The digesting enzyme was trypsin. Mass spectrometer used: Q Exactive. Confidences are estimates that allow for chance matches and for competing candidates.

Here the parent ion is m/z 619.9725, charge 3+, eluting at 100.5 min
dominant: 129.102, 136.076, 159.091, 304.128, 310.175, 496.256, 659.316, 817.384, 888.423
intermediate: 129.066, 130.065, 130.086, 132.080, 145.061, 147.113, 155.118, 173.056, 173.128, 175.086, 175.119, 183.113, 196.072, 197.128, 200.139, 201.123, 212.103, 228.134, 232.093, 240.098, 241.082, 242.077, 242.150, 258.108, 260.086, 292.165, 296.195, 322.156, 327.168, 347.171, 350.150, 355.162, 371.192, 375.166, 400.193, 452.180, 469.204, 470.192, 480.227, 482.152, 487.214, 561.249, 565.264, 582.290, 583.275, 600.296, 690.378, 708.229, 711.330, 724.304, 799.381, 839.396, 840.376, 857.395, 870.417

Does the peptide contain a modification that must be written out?
Modifications to report: none.

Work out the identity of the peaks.
147.113: y_1
310.175: y_2
496.256: y_3
659.316: y_4
817.384: y_6
888.423: y_7
173.056: b_2
260.086: b_3
487.214: b_5
600.296: b_6
857.395: b_8
129.102: y_1-H2O
130.086: y_1-NH3
292.165: y_2-H2O
799.381: y_6-H2O
400.193: y_6-H2O(2+)
870.417: y_7-H2O
242.077: b_3-H2O
355.162: b_4-H2O
469.204: b_5-H2O
470.192: b_5-NH3
582.290: b_6-H2O
583.275: b_6-NH3
711.330: b_7-NH3
839.396: b_8-H2O
840.376: b_8-NH3
145.061: a_2
232.093: a_3
129.066: int AG
173.128: int SL-CO
183.113: int SL-H2O
200.139: int LN-CO
201.123: int SL
228.134: int LN
240.098: int QE-H2O
242.150: int IQ
258.108: int QE
322.156: int YW-CO
350.150: int YW
371.192: int IQE
136.076: immonium Y
159.091: immonium W

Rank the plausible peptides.
DGSLNIQEIAGTYWYK (confidence 99%)

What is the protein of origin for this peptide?
Oligopeptide-binding protein oppA (oppA, A0A0B6AJB9), residues 294 to 309.